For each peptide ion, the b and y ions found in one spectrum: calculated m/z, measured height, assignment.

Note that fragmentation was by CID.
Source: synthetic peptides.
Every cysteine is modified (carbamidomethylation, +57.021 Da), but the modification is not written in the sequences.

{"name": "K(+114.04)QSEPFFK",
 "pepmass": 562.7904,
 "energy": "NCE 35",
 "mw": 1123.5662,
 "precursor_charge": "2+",
 "mz": [294.181,371.204,441.250,441.721,458.236,538.302,587.278,667.345,684.331,754.377,831.400,882.436,978.468],
 "intensity": [10,22,6,1,7,80,29,10,1,100,14,8,20],
 "assignment": ["y2","b2","y3","y7²⁺","b3","y4","b4","y5","b5","y6","b6","y7","b7"]}

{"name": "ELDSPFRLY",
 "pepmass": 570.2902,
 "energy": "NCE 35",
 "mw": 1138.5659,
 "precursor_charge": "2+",
 "mz": [182.081,243.134,295.165,348.197,358.161,391.713,423.211,445.193,449.227,451.266,479.753,505.769,542.246,598.335,689.314,695.388,782.420,845.415,897.446,958.499],
 "intensity": [20,8,21,7,5,3,16,7,3,15,39,10,100,3,3,26,7,8,10,25],
 "assignment": ["y1","b2","y2","y5²⁺","b3","y6²⁺","b7²⁺","b4","y7²⁺","y3","b8²⁺","y8²⁺","b5","y4","b6","y5","y6","b7","y7","b8"]}

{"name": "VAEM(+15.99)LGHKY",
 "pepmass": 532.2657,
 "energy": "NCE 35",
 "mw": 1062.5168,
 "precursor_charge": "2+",
 "mz": [171.113,182.081,300.155,310.176,382.692,441.729,447.191,482.731,504.257,560.275,617.341,754.355,764.376,882.450,893.419,964.456],
 "intensity": [16,7,9,30,5,100,61,70,30,9,20,30,20,9,23,7],
 "assignment": ["b2","y1","b3","y2","y6²⁺","b8²⁺","b4","y8²⁺","y4","b5","y5","b7","y6","b8","y7","y8"]}

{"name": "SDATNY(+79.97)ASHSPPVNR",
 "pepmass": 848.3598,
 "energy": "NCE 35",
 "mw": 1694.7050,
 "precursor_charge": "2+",
 "mz": [289.162,375.151,388.230,485.283,489.194,514.180,582.336,604.266,606.222,661.288,669.368,704.282,711.812,732.224,747.330,761.304,803.261,804.844,806.427,890.293,893.459,964.496,1027.352,1114.384,1207.526,1211.437,1321.568,1407.558,1422.616,1521.601],
 "intensity": [4,4,2,7,3,5,100,12,3,4,45,16,14,8,64,4,39,15,18,2,20,10,18,35,3,2,2,5,2,5],
 "assignment": ["y2","b4","y3","y4","b5","b9²⁺","y5","y10²⁺","b11²⁺","y11²⁺","y6","b13²⁺","y12²⁺","b6","y13²⁺","b14²⁺","b7","y14²⁺","y7","b8","y8","y9","b9","b10","y10","b11","y11","b13","y12","b14"]}

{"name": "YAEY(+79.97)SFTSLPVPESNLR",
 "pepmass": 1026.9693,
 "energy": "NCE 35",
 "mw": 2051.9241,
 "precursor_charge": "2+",
 "mz": [489.278,607.180,715.373,814.442,841.280,911.495,942.328,1111.611,1142.444,1212.658,1338.565,1359.727,1446.759,1564.661],
 "intensity": [6,2,87,3,2,100,4,14,23,8,25,3,3,2],
 "assignment": ["y4","b4","y6","y7","b6","y8","b7","y10","b9","y11","b11","y12","y13","b13"]}

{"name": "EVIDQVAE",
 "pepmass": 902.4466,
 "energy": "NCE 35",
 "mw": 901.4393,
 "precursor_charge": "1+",
 "mz": [342.202,446.225,457.229,561.251,585.288,674.336,684.356,755.393],
 "intensity": [2,2,4,5,17,10,100,69],
 "assignment": ["b3","y4","b4","y5","b5","y6","b6","b7"]}

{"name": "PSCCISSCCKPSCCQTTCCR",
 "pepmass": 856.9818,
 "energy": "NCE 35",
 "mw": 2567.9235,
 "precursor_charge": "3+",
 "mz": [298.618,345.123,493.186,495.180,505.153,573.201,596.228,616.717,618.237,620.732,665.244,669.259,697.276,705.269,712.775,729.291,792.302,809.307,825.334,889.322,932.838,936.835,952.332,976.354,985.365,987.359,1032.896,1112.363,1112.911,1117.898,1145.396,1192.927,1197.913,1232.427,1236.443,1240.458,1329.480,1457.575,1617.606],
 "intensity": [2,3,1,7,24,3,8,2,9,3,17,3,12,9,5,14,14,7,17,20,36,4,2,100,11,4,26,3,44,3,6,42,4,5,36,13,30,1,1],
 "assignment": ["y4²⁺","b3","y7²⁺","y3","b4","y8²⁺","y4","y9²⁺","b5","b10²⁺","y10²⁺","b11²⁺","y5","b6","b12²⁺","y11²⁺","b7","y12²⁺","y6","y13²⁺","y14²⁺","b15²⁺","b8","y15²⁺","y7","b16²⁺","y16²⁺","b9","y17²⁺","b18²⁺","y8","y18²⁺","b19²⁺","y9","y19²⁺","b10","y10","y11","y12"]}

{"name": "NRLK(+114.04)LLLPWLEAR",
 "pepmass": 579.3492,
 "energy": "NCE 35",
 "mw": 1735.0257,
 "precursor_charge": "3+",
 "mz": [246.156,271.151,370.232,375.199,384.235,386.211,426.774,442.753,483.316,488.283,499.295,531.843,555.837,624.882,626.373,674.362,681.424,733.448,739.457,745.946,771.415,781.464,811.499,852.541,884.499,965.625,997.583],
 "intensity": [4,3,5,5,8,95,16,10,100,13,3,8,2,5,5,12,8,1,8,5,92,2,2,10,7,31,1],
 "assignment": ["y2","b2","b5²⁺","y3","b3","y6²⁺","b6²⁺","y7²⁺","b7²⁺","y4","y8²⁺","b8²⁺","y9²⁺","b9²⁺","b4","y5","b10²⁺","y11²⁺","b5","b11²⁺","y6","b12²⁺","y12²⁺","b6","y7","b7","y8"]}

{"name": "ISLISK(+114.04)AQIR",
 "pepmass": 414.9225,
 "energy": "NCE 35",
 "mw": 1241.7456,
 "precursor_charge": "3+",
 "mz": [175.119,201.123,244.153,288.203,314.207,365.222,378.734,408.738,427.292,465.280,478.282,487.299,514.324,521.822,534.824,565.338,729.437,756.461,816.469],
 "intensity": [15,28,4,18,15,21,11,46,18,28,4,38,19,53,4,100,2,1,4],
 "assignment": ["y1","b2","y4²⁺","y2","b3","y5²⁺","b6²⁺","y6²⁺","b4","y7²⁺","b8²⁺","y4","b5","y8²⁺","b9²⁺","y9²⁺","y5","b6","y6"]}

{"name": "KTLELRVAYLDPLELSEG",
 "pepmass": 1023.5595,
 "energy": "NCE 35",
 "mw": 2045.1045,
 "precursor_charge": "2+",
 "mz": [534.241,537.819,585.361,651.874,700.401,731.383,741.462,744.377,756.943,821.464,840.530,859.404,878.006,911.567,921.522,959.512,972.488,986.044,1074.631,1135.552,1187.715,1206.589,1302.742,1305.657,1461.758,1512.878,1574.842,1641.921,1816.969,1918.017],
 "intensity": [2,2,1,5,1,2,4,39,5,26,5,7,35,18,14,2,4,42,11,6,29,2,100,2,2,6,4,5,1,1],
 "assignment": ["y5","b9²⁺","b5","b11²⁺","b12²⁺","y13²⁺","b6","y7","b13²⁺","b14²⁺","b7","y8","b15²⁺","b8","b16²⁺","y17²⁺","y9","b17²⁺","b9","y10","b10","y11","b11","y12","y13","b13","y14","b14","y16","y17"]}